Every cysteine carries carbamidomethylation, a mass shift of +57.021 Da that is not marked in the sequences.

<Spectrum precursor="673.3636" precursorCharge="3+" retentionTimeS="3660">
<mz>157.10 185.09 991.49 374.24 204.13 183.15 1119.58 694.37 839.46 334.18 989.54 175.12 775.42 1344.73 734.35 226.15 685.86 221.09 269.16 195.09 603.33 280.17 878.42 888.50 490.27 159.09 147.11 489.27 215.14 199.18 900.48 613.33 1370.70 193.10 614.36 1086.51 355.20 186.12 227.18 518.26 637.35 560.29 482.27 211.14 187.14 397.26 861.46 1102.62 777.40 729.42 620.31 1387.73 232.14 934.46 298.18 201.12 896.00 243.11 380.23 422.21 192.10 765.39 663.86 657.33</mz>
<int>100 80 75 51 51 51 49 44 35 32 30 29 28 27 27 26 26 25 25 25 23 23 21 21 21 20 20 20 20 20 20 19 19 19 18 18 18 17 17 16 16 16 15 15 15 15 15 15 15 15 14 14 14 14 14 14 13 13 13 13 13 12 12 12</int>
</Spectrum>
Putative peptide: SPIGYLPK[+43.0058]KGSINMDGLGK [very likely, 90%]
Modified residues: carbamylation on K8; Formula: C89H148N24O27S; Calculated monoisotopic mass: 2017.0666 Da; Matched intensity: 60%; Backbone bonds with an ion: 14 of 18; Protein: phosphoenolpyruvate carboxykinase (GTP) (DPMN_174514, A0A9D4E6I1); Location: 574-592; Residues the ladder does not order: S1-P2, P7-K8, S11-I12, G16-L17
Fragment matches: 147.11 (y1); 204.13 (y2); 374.24 (y4); 489.27 (y5); 620.31 (y6); 734.35 (y7); 934.46 (y9); 991.49 (y10); 1119.58 (y11); 560.29 (y11(2+)); 1387.73 (y13); 694.37 (y13(2+)); 185.09 (b2); 298.18 (b3); 355.20 (b4); 518.26 (b5); 186.12 (y2-H2O); 1370.70 (y13-NH3); 685.86 (y13-NH3(2+)); 280.17 (b3-H2O); 613.33 (b6-H2O); 157.10 (a2); 490.27 (a5); 183.15 (internal-PI-CO); 193.10 (internal-GY-CO); 201.12 (internal-SI); 211.14 (internal-PI); 221.09 (internal-GY); 269.16 (internal-PK[+43.0058]); 334.18 (internal-IGY); 397.26 (internal-PK[+43.0058]K)

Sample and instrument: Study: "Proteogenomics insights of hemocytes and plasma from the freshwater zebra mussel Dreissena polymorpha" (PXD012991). Origin (species): Dreissena polymorpha. Digest: trypsin. Mass spectrometer: Q Exactive.